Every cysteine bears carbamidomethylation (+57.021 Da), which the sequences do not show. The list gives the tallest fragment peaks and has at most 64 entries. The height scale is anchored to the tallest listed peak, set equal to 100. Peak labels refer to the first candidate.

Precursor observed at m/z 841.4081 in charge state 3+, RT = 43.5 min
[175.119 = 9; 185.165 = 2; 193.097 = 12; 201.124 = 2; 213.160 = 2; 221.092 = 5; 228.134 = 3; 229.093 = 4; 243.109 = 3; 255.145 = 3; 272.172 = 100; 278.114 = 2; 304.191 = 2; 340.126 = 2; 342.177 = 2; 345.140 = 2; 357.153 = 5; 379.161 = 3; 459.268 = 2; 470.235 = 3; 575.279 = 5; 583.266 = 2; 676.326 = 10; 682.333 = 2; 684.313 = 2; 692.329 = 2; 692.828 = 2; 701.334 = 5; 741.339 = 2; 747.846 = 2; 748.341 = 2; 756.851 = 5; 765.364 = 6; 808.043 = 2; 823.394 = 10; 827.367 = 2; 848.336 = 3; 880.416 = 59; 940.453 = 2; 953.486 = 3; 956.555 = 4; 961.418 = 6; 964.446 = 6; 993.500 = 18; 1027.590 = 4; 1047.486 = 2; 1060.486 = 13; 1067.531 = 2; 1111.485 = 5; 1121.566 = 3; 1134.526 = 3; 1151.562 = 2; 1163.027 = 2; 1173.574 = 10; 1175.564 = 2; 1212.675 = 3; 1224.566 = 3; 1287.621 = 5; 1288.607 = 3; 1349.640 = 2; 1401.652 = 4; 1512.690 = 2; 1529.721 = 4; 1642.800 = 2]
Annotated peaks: y1 (175.119), internal IV-CO (185.165), a2 (193.097), internal IV (213.160), b2 (221.092), internal IN (228.134), internal NN (229.093), internal NQ (243.109), y2-NH3 (255.145), y2 (272.172), b3 (278.114), internal INN (342.177), internal NNQ (357.153), b4 (379.161), internal INNQ (470.235), y5 (575.279), y6 (676.326), b14-H2O^2 (692.329), b14-H2O^2 13C (692.828), b14^2 (701.334), b15-NH3^2 (756.851), b15^2 (765.364), y7 (823.394), b9 (848.336), y8 (880.416), b10 (961.418), y9 (993.500), b11 (1060.486), y10 (1121.566), y22^2 (1151.562), b12 (1173.574), b13 (1287.621), y12 (1349.640), b14 (1401.652), b15-NH3 (1512.690), b15 (1529.721), b16 (1642.800)
Peptide: GYGTGGSMHIVINNQIGFTTSDPR
P(correct): 99%
PTMs: none
Chemical formula: C108H168N32O36S
Matched intensity: 83%
Bonds covered: 16 of 23
Measured neutral mass: 2521.202 Da
Stretches of unproven order: G1-Y2, G5-H9, T20-D22

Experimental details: Origin (species): Cupriavidus necator H16. Sample conditions: strain: H16 (DSM 428); genome: GCA_000009285.2; material: whole cells; setting: chemostat steady state; medium: minimal medium, ammonium limitation (fructose carbon source); dilution rate: 0.25 per hour. The protease here was trypsin. Fragmentation was carried out by HCD, with Q Exactive HF as the instrument.